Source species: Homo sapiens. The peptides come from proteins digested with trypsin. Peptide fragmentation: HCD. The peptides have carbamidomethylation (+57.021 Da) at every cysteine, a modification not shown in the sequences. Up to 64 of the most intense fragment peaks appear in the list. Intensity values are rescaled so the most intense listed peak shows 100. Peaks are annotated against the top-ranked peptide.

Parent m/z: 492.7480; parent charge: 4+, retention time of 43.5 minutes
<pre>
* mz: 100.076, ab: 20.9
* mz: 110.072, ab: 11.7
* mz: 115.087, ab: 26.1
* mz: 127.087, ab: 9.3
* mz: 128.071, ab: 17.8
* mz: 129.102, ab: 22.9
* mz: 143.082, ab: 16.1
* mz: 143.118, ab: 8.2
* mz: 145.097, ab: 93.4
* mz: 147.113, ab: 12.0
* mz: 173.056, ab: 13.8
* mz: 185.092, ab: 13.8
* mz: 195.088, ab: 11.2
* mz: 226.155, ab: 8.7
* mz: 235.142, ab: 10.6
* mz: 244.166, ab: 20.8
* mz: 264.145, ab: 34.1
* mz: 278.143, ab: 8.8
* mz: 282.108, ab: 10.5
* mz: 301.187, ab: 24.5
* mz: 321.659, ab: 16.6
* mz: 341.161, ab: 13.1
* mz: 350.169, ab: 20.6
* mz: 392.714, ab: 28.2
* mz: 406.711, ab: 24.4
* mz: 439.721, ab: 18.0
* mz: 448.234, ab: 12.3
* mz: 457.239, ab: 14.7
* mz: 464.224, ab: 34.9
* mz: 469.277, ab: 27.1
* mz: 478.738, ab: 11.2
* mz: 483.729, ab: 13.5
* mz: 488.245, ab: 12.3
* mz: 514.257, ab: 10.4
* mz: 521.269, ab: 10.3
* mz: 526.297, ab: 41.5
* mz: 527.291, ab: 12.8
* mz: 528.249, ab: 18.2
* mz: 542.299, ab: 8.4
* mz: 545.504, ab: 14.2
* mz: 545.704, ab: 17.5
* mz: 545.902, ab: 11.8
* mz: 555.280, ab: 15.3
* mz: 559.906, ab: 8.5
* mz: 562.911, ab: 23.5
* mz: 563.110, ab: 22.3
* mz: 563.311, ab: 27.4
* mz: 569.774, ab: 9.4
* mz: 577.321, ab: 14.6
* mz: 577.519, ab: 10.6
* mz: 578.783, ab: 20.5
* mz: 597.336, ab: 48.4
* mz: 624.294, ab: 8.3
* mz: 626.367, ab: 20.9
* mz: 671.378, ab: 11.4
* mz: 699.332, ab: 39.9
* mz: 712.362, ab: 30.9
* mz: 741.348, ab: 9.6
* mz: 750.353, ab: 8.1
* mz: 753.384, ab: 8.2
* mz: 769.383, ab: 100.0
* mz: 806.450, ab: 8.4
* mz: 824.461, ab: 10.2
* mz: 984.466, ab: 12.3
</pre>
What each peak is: no assignments
Call: not identified